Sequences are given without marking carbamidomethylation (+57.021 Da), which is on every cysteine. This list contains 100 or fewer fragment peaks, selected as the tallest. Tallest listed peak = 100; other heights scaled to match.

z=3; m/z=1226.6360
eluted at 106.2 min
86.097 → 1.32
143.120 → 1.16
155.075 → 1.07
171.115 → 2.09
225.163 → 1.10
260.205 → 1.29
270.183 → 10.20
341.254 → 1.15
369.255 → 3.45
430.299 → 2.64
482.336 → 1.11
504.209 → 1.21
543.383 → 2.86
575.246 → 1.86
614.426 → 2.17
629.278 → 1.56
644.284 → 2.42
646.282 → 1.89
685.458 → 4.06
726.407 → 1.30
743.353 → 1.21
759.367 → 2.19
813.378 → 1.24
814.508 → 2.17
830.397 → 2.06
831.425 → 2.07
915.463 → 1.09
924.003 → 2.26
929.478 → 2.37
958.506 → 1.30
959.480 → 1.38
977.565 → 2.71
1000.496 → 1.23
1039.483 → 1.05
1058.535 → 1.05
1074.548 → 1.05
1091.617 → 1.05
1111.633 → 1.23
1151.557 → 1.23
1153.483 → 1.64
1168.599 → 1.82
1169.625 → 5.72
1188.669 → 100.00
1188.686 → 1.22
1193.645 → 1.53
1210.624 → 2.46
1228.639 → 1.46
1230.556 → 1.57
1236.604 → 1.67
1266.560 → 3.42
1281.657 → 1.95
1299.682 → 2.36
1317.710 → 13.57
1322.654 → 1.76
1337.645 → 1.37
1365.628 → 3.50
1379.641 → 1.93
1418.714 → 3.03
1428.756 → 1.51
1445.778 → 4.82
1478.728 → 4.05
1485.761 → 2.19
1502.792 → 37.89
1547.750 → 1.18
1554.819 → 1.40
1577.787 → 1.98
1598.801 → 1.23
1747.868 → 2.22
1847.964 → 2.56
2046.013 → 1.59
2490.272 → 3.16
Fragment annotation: 430.299 -> y4, 543.383 -> y5 +L, 614.426 -> y6 +A, 685.458 -> y7 +A, 814.508 -> y8 +E, 977.565 -> y9 +Y, 1091.617 -> y10 +N, 1188.669 -> y11 +P, 1317.710 -> y12 +E, 1445.778 -> y13 +Q, 1502.792 -> y14 +G, 1598.801 -> y29²⁺, 171.115 -> b2 +AV, 270.183 -> b3 +V, 369.255 -> b4 +V, 482.336 -> b5 +L, 726.407 -> b7 +DE, 1168.599 -> b11, 1281.657 -> b12 +L, 1418.714 -> b13 +H, 1747.868 -> b16 +SEL, 924.003 -> b17²⁺ +V, 2490.272 -> b23, 341.254 -> y3-H2O, 1299.682 -> y12-H2O, 1428.756 -> y13-NH3, 1485.761 -> y14-NH3, 1151.557 -> b11-NH3, 915.463 -> b17-NH3²⁺, 958.506 -> b18-H2O²⁺, 2046.013 -> b19-NH3, 1236.604 -> b23-H2O²⁺, 143.120 -> a2, 504.209 -> EPNY internal, 575.246 -> PNYEA internal, 646.282 -> PNYEAA internal, 86.097 -> Imm-L/I
Peptide: AVVVLDENDNVLHSELVSEIGQEPNYEAALAVLK [very high]
Explained intensity: 78%; Bond coverage: 21 of 33; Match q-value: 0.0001; Protein: Thiol peroxidase (tpx, A0A5E6MM15); Protein's organism: Pseudomonas fluorescens

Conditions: Organism of origin: Pseudomonas fluorescens. Sample details: material: cells; medium: BHI broth; time: 24 h growth; extract: whole-cell lysate, tryptic digest. The digestion used trypsin. Run on TripleTOF 6600.